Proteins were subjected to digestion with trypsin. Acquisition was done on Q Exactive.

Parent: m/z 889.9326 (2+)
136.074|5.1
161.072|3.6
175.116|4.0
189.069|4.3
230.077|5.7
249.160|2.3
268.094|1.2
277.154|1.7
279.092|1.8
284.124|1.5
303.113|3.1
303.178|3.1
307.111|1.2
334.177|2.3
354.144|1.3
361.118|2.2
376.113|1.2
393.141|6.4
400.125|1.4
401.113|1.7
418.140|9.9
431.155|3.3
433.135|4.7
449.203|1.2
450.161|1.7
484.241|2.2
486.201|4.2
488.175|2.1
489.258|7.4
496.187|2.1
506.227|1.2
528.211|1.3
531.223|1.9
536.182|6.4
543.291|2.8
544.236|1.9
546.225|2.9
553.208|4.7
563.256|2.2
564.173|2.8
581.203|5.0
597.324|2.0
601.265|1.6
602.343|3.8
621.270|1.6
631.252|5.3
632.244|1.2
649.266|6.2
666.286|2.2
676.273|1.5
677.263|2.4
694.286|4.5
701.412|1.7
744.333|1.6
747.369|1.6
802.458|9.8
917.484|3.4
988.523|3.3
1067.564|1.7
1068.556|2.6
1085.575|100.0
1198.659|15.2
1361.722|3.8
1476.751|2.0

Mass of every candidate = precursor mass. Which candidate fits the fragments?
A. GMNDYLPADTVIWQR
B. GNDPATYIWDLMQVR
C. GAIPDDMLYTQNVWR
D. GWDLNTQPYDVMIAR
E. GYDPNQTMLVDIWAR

Which one? A, GMNDYLPADTVIWQR. Matches (b and y ions) = 18 for A, 1 for B, 1 for C, 2 for D and 1 for E.

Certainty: near certain
Fragment ions:
imm(Y) 136.074
a2 161.072
y1 175.116
b2 189.069
int(ND) 230.077
int(YL-CO) 249.160
int(YL) 277.154
int(PAD) 284.124
b3 303.113
y2 303.178
int(MND) 361.118
int(NDY) 393.141
b4-H2O 400.125
b4-NH3 401.113
b4 418.140
int(PADTV) 484.241
y3 489.258
int(NDYL) 506.227
y9(2+) 543.291
a5 553.208
b5-NH3 564.173
b5 581.203
int(PADTVI) 597.324
y4 602.343
a6 666.286
b6-H2O 676.273
b6-NH3 677.263
b6 694.286
y5 701.412
y6 802.458
y7 917.484
y8 988.523
y9-H2O 1067.564
y9-NH3 1068.556
y9 1085.575
y10 1198.659
y11 1361.722
y12 1476.751